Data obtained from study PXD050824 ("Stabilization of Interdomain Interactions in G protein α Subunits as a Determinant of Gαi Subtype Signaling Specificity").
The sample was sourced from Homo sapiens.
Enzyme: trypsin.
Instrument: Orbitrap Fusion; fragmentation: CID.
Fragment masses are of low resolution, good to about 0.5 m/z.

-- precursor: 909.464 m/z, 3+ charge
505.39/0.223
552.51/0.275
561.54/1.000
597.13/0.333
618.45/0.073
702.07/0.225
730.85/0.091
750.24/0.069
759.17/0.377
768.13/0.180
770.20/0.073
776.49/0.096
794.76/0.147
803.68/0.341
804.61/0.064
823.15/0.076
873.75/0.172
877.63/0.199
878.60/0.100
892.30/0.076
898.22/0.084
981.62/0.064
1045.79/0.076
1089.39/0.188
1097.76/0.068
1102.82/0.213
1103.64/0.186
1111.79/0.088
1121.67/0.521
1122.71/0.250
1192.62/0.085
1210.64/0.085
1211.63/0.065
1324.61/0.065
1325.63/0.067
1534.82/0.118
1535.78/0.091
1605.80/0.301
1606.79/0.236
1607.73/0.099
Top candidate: YLSSVSSQETQGGPLAPM(+15.99)TGTIEK(+229.16)
Reliability: highly likely, 90%
Other candidates: YLSSVSSQETQGGPLAP(+15.99)MTGTIEK(+229.16) (less likely, 10%)
Calculated mass: 2725.3683 Da; Share of listed intensity explained: 84%; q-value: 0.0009; From protein: Methylcrotonoyl-CoA carboxylase subunit alpha, mitochondrial (MCCC1, Q96RQ3); Protein positions: 636-659; Residues whose order the peaks leave open: Y1-V5, S7-E9, P14-L15, P17-M18, G20-T21, E23-K24
Marked peaks under the best match:
505.39/0.223 "y2"
552.51/0.275 "?"
561.54/1.000 "y8²⁺"
597.13/0.333 "y9²⁺"
618.45/0.073 "y3"
702.07/0.225 "y11²⁺"
730.85/0.091 "y12²⁺"
750.24/0.069 "?"
759.17/0.377 "y13²⁺"
768.13/0.180 "b15²⁺"
770.20/0.073 "?"
776.49/0.096 "y5"
794.76/0.147 "?"
803.68/0.341 "b16²⁺"
804.61/0.064 "?"
823.15/0.076 "y14²⁺"
873.75/0.172 "y15²⁺"
877.63/0.199 "y6"
878.60/0.100 "y6 isotope"
892.30/0.076 "?"
898.22/0.084 "?"
981.62/0.064 "b9"
1045.79/0.076 "y18²⁺"
1089.39/0.188 "y19²⁺"
1097.76/0.068 "?"
1102.82/0.213 "b22-H2O²⁺"
1103.64/0.186 "?"
1111.79/0.088 "b22²⁺"
1121.67/0.521 "y8"
1122.71/0.250 "y8 isotope"
1192.62/0.085 "y9 or b11-H2O"
1210.64/0.085 "b11"
1211.63/0.065 "b11 isotope"
1324.61/0.065 "b13"
1325.63/0.067 "b13 isotope"
1534.82/0.118 "b15"
1535.78/0.091 "b15 isotope"
1605.80/0.301 "b16"
1606.79/0.236 "b16 isotope"
1607.73/0.099 "?"